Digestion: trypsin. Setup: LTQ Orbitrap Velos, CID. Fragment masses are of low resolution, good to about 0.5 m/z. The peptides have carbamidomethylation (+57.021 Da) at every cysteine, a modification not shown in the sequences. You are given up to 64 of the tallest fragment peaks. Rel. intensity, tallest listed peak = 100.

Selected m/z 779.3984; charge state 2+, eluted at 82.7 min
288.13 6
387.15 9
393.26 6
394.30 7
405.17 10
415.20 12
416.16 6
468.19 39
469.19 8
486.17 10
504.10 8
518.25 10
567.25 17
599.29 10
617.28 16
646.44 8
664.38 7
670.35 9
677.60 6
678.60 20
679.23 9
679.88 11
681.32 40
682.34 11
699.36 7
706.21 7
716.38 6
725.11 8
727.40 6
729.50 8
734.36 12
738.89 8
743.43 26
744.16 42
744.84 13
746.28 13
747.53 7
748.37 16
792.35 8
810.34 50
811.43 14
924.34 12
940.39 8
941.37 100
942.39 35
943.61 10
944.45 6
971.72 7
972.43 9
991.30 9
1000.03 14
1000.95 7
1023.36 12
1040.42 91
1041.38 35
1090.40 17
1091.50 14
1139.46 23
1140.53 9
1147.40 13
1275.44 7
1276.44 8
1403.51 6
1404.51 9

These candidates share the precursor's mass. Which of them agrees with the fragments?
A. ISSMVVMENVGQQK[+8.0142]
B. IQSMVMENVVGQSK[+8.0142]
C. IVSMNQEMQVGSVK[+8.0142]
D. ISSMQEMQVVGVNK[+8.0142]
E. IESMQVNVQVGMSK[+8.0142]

(A)

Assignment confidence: high, 99%
Assigned peaks:
| m/z | ion |
|---|---|
| 468.19 | y4 |
| 567.25 | y5 |
| 681.32 | y6 |
| 810.34 | y7 |
| 941.37 | y8 |
| 1040.42 | y9 |
| 1139.46 | y10 |
| 679.23 | y12^2+ |
| 288.13 | b3 |
| 518.25 | b5 |
| 617.28 | b6 |
| 748.37 | b7 |
| 991.30 | b9 |
| 1090.40 | b10 |
| 1147.40 | b11 |
| 1275.44 | b12 |
| 1403.51 | b13 |
| 393.26 | y3-H2O |
| 664.38 | y6-NH3 |
| 792.35 | y7-H2O |
| 924.34 | y8-NH3 |
| 1023.36 | y9-NH3 |
| 670.35 | y12-H2O^2+ |
| 599.29 | b6-H2O |
| 469.19 | y4 isotope |
| 682.34 | y6 isotope |
| 811.43 | y7 isotope |
| 942.39 | y8 isotope |
| 1041.38 | y9 isotope |
| 1091.50 | b10 isotope |
| 1140.53 | y10 isotope |